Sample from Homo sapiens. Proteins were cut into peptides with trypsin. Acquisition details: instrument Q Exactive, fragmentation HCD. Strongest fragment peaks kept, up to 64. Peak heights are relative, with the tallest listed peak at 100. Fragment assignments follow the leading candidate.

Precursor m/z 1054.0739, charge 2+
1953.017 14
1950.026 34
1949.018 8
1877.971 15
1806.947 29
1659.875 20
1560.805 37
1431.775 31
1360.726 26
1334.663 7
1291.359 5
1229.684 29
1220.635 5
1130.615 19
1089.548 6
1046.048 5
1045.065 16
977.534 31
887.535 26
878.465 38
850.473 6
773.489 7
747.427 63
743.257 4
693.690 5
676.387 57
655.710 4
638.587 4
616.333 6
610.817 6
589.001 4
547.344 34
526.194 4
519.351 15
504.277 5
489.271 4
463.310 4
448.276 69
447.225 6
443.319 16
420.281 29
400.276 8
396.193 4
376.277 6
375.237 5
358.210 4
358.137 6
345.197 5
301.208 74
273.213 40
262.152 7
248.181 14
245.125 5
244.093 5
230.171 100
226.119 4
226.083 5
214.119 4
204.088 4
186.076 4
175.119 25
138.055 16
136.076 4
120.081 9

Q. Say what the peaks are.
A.
175.119	y(1) +R
262.152	y(2) +S
375.237	y(3) +I
773.489	y(7)
887.535	y(8) +N
1130.615	y(10) +NE
1229.684	y(11) +V
1360.726	y(12) +M
1431.775	y(13) +A
1560.805	y(14) +E
1659.875	y(15) +V
1806.947	y(16) +F
301.208	b(1) +[TMT6plex]-A
448.276	b(2) +F
547.344	b(3) +V
676.387	b(4) +E
747.427	b(5) +A
878.465	b(6) +M
977.534	b(7) +V
1334.663	b(10) +NEN
245.125	y(2)-NH3
358.210	y(3)-NH3
273.213	a(1)
420.281	a(2)
519.351	a(3)
850.473	a(6)
1045.065	precursor-H2O²⁺
214.119	int(VN)
226.083	int(NE-H2O)
244.093	int(NE)
358.137	int(NEN)
447.225	int(FVEA)
120.081	immonium F
230.171	cleaved tag

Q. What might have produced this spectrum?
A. [TMT6plex]-AFVEAMVNENVSLVISR 99%

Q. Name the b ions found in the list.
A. b1, b2, b3, b4, b5, b6, b7 and b10.

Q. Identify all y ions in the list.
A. y1, y2, y3, y7, y8, y10, y11, y12, y13, y14, y15 and y16.

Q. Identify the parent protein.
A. COP9 signalosome complex subunit 4 (COPS4, Q9BT78), residues 47 to 63.